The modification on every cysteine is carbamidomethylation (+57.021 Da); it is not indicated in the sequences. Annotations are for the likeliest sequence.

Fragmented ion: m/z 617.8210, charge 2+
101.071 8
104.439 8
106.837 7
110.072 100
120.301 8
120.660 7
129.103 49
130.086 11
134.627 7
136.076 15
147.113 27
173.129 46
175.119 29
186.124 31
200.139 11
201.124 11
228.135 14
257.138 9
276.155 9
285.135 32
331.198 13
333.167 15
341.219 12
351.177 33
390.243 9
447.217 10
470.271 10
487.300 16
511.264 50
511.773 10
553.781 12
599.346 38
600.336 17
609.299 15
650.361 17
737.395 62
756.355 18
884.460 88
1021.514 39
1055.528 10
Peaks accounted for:
H immonium 110.072
y7 884.460
y6 737.395
y8^2 511.264
y1-H2O 129.103
y8 1021.514
b3 351.177
internal-HF 285.135
a2 186.124
y1 147.113
y5 650.361
y4 487.300
Y immonium 136.076
b3-H2O 333.167
y1-NH3 130.086
y4-NH3 470.271
internal-HF-CO 257.138
y3 390.243
Suggested sequence: NVHFSYPSRK
Confidence: 99%
Mods: none | Theoretical neutral mass: 1233.6255 Da | Precursor mass error: +1.6 ppm | Intensity explained: 66% | Cleavages seen: 7 of 9 | Protein: ATP-dependent translocase ABCB1 (ABCB1, P08183) | Taxon: Homo sapiens | Order not shown by the fragments: N1-V2, S8-R9

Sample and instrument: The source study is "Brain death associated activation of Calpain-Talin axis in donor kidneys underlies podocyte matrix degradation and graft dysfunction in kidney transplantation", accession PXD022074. The origin of the sample is Homo sapiens. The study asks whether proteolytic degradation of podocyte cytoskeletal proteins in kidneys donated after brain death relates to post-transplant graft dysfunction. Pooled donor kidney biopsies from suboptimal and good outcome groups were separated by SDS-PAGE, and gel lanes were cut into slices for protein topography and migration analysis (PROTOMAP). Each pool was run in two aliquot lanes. Sample conditions: run type: fraction series; material: kidney cortex biopsy, pooled; fraction: gel slice 06. Digestion of the proteins employed trypsin. Source instrument: Q Exactive HF.